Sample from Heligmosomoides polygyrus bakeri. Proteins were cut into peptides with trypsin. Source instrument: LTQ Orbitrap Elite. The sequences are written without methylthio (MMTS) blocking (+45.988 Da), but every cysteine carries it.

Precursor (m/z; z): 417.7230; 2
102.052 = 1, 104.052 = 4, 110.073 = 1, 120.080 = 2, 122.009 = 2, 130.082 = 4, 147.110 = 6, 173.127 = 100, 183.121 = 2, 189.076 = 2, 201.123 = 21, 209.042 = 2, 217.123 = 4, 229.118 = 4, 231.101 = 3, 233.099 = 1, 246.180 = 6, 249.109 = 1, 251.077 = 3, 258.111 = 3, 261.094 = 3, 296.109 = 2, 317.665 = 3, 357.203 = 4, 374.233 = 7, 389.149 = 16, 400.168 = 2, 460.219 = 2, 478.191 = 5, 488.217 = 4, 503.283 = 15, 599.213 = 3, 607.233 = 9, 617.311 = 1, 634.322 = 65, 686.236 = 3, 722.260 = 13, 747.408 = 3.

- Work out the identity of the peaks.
  - 147.110: y(1)
- 246.180: y(2)
- 374.233: y(3)
- 503.283: y(4)
- 634.322: y(5)
- 317.665: y(5) 2+
- 747.408: y(6)
- 201.123: b(2)
- 173.127: a(2)
- 389.149: int. MEQ
- 488.217: int. MEQV
- 104.052: immonium M

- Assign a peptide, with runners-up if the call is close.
  SLMEQVK (confidence 0.99)

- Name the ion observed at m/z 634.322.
  mz=634.322; ion=y(5); description=the last 5 residues (MEQVK), charge 1+